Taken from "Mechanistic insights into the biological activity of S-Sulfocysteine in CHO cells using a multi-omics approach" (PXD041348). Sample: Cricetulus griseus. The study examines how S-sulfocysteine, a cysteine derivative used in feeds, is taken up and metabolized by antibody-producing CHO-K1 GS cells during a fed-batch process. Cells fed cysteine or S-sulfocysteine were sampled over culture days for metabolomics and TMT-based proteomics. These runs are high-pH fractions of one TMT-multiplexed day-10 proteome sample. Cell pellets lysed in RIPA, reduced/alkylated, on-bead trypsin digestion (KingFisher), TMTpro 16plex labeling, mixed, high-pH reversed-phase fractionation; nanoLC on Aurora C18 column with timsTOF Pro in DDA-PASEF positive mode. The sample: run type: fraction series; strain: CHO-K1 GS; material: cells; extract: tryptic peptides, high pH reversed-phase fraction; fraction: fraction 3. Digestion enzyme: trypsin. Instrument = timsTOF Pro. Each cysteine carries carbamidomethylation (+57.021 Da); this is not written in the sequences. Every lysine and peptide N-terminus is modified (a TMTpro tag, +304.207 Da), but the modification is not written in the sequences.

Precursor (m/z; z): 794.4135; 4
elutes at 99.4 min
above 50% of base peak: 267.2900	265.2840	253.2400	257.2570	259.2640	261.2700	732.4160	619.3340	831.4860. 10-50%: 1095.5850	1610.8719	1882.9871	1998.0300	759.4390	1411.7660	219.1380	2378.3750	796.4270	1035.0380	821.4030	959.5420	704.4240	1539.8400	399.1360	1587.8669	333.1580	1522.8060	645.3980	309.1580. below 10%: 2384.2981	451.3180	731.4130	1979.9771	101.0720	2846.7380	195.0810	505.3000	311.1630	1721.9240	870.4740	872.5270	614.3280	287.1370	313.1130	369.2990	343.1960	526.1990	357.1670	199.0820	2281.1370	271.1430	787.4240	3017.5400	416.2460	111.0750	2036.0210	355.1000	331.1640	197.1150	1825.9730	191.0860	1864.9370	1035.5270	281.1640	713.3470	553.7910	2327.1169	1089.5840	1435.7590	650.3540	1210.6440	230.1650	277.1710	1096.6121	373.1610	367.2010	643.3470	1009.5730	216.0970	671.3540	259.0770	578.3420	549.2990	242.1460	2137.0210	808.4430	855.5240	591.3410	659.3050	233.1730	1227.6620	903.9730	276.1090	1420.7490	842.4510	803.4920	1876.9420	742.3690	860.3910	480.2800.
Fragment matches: y1 451.3180, y3 645.3980, y4 759.4390, y5 872.5270, y6 1009.5730, y6++ 505.3000, y7 1096.6121, y8 1227.6620, y8++ 614.3280, y10 1411.7660, y11 1539.8400, y12 1610.8719, y14 1825.9730, y15 1882.9871, y16 1998.0300, y17++ 1035.0380, b3 619.3340, b4 732.4160, b5 831.4860, b6 959.5420, b15 1876.9420, y8-NH3 1210.6440, y11-NH3 1522.8060, y13-NH3 1721.9240, y16-H2O 1979.9771, y19-NH3 2327.1169, a3 591.3410, a4 704.4240, a5 803.4920, immonium Q 101.0720
Suggested sequence: ENALVQM[+15.9949]ADGSQAQLAMSHLNGHK
Match probability: 99%
Modifications: oxidation on M7
Calculated monoisotopic mass: 3173.6207 Da
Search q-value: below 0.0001
Neutral mass: 3173.625 Da
Order not shown by the fragments: E1-A3, S11-Q12, G22-H23